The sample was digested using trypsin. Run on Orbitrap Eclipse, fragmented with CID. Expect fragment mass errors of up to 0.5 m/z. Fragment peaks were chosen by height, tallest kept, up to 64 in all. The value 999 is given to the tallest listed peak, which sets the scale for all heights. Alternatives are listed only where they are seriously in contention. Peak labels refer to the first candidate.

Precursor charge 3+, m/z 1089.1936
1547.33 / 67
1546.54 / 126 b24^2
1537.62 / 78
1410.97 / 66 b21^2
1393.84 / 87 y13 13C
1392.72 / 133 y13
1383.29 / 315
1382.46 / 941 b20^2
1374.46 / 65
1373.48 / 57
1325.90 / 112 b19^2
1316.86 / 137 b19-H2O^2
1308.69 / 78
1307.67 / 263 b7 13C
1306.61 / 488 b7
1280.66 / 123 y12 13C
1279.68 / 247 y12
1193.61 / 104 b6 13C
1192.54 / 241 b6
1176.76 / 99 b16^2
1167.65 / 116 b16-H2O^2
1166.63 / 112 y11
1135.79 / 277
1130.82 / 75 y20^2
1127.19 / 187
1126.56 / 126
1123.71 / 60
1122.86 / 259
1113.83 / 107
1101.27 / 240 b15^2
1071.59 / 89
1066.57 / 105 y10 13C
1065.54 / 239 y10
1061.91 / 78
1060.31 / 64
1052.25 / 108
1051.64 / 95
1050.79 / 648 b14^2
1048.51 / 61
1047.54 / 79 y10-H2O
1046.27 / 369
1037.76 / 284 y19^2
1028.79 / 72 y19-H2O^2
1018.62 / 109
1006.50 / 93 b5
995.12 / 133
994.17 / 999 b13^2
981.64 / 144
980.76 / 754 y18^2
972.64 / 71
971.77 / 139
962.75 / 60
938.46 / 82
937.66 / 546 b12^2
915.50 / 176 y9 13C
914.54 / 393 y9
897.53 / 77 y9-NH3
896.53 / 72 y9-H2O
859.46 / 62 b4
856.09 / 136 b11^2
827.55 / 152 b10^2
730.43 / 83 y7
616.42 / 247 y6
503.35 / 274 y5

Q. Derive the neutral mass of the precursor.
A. In daltons, 3264.559, from (m/z − 1.00728) × 3.

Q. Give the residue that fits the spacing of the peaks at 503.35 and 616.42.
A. The separation is 113.07, consistent with leucine or isoleucine (L/I) at residue mass 113.08.

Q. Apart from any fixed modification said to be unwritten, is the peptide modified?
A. Yes, the peptide bears a TMTpro tag on the N-terminus, oxidation on M5 and trioxidation on C16.

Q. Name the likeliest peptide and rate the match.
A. [+304.2071]-DYEFM[+15.9949]WNPHLGYILTC[+47.9847]PSNLGTGLR
Estimated confidence: 90%
Close rivals: n/a

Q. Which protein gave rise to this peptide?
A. Creatine kinase B-type (CKB, P12277), residues 268 to 292.

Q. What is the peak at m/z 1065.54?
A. m/z 1065.54 represents y10, namely the last 10 residues (CPSNLGTGLR), charge 1+.